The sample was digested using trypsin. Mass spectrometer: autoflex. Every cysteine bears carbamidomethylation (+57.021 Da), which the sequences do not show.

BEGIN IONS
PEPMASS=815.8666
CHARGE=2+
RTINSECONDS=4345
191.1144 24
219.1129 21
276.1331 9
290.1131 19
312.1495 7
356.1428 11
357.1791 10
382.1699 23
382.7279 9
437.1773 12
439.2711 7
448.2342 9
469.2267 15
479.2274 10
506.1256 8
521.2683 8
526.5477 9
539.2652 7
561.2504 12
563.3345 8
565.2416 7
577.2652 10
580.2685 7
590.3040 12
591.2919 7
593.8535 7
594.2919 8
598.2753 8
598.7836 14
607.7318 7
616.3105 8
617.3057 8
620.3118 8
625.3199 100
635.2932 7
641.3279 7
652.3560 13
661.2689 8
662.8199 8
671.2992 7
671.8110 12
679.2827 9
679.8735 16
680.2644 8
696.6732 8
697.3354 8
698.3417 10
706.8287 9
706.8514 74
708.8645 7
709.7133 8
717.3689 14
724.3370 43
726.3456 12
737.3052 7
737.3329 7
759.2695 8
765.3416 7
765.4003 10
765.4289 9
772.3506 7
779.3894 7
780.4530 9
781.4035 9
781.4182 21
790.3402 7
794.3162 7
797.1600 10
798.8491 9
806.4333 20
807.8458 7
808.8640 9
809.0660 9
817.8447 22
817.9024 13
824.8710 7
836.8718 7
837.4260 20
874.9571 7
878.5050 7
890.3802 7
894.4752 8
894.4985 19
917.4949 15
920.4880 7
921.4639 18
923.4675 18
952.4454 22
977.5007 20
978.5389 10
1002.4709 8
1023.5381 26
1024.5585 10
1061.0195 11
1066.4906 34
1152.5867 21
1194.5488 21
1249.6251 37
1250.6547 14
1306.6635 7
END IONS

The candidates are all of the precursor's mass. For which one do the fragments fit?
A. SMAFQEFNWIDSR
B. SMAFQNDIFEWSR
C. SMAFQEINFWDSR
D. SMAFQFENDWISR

The answer is SMAFQNDIFEWSR, option B. Number of matched b and y ions: 8 for A, 13 for B, 8 for C and 7 for D.

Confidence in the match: 99%
Interpreted peaks:
m/z 724.3370: y5
m/z 1066.4906: y8
m/z 952.4454: y7
m/z 1194.5488: y9
m/z 837.4260: y6
m/z 290.1131: b3
m/z 437.1773: b4
m/z 577.2652: y4
m/z 706.8287: y11^2
m/z 679.2827: b6
m/z 661.2689: b6-18
m/z 565.2416: b5
m/z 772.3506: y12^2
m/z 794.3162: b7